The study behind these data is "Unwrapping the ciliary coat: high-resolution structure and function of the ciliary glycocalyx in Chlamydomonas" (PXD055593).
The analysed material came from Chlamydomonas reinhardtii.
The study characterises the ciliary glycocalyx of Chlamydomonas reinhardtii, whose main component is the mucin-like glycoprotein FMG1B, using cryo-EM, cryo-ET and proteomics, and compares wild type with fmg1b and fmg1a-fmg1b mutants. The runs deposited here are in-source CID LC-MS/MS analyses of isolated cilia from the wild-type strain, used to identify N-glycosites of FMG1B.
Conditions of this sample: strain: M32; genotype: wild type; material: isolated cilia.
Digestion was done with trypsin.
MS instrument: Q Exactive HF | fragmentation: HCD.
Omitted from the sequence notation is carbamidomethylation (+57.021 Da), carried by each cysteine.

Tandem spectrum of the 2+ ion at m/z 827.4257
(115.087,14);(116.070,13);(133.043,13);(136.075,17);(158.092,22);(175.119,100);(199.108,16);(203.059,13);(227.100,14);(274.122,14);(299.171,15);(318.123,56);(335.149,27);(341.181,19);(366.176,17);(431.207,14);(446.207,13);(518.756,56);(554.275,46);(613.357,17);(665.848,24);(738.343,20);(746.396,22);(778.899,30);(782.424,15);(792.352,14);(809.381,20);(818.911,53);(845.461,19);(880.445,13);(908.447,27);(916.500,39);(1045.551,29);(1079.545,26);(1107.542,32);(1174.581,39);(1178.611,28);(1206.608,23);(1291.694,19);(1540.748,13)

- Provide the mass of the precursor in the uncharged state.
  Using (m/z − 1.00728) × 2, the mass is 1652.837 Da.

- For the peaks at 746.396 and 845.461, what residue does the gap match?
  The residue matching the gap of 99.065 is valine (V), residue mass 99.068.

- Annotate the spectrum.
  175.119 y1; 335.149 y2; 746.396 y6; 845.461 y7; 916.500 y8; 1045.551 y9; 1174.581 y10; 665.848 y11++; 778.899 y13++; 738.343 b6; 809.381 b7; 908.447 b8; 518.756 b9++; 1107.542 b10; 554.275 b10++; 1206.608 b11; 158.092 y1-NH3; 318.123 y2-NH3; 431.207 y3-NH3; 792.352 b7-NH3; 446.207 b8-NH3++; 1079.545 a10; 1178.611 a11; 818.911 parent-NH3++; 199.108 int. PE-CO; 227.100 int. PE; 274.122 int. IC; 299.171 int. AVQ; 133.043 imm. C(cam)

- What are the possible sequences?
  1) PPEREEAVQAVICR	99%

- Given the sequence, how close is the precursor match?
  The expected m/z is 827.4225, making the error +3.9 ppm.